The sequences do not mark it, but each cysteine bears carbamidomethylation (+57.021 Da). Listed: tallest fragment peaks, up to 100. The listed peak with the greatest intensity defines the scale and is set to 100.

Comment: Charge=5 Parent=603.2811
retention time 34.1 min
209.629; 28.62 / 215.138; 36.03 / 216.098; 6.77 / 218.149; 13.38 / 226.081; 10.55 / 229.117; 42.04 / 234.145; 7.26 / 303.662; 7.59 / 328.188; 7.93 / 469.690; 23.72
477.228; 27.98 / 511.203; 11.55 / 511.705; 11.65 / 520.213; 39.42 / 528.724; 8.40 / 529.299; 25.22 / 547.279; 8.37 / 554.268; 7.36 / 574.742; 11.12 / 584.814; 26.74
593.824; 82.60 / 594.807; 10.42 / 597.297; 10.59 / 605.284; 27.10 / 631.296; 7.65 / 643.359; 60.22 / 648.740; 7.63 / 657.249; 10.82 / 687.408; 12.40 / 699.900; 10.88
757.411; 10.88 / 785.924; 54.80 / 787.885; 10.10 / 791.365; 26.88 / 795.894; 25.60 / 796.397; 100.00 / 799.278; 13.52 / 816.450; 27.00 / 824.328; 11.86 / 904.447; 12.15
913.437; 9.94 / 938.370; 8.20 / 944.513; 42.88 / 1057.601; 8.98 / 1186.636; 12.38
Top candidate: YHAHDEANTCNEGDLVEIQETRPVSK [very high, 99%]
Mods: only the fixed ones
Calculated mass: 3011.3679 Da
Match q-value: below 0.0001
Protein match: Small ribosomal subunit protein uS17 (rpsQ, A0A2S8IPS7)
Observed mass: 3011.369 Da
Peak annotations: 234.145 -> y2 | 687.408 -> y6 | 816.450 -> y7 | 944.513 -> y8 | 1057.601 -> y9 | 529.299 -> y9++ | 1186.636 -> y10 | 593.824 -> y10++ | 643.359 -> y11++ | 699.900 -> y12++ | 757.411 -> y13++ | 785.924 -> y14++ | 824.328 -> b7 | 938.370 -> b8 | 469.690 -> b8++ | 520.213 -> b9++ | 657.249 -> b11++ | 584.814 -> y10-H2O++ | 511.203 -> b9-H2O++ | 511.705 -> b9-NH3++ | 648.740 -> b11-NH3++ | 799.278 -> b14-NH3++ | 216.098 -> internal-NT | 229.117 -> internal-DL | 328.188 -> internal-DLV

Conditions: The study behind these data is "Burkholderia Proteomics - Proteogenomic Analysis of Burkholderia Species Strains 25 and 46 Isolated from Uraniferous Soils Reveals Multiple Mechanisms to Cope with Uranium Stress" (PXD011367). Material from Burkholderia sp. H5.7(2011) was analysed. Sample details: strain: SRS-46; genome: SAMN08567954; material: cells; treatment: untreated (no uranium); dose: 0 µM uranium; time: 1 day; medium: 4 M medium with 0.04% yeast extract. Enzyme used for proteolysis: trypsin. Acquired on Q Exactive.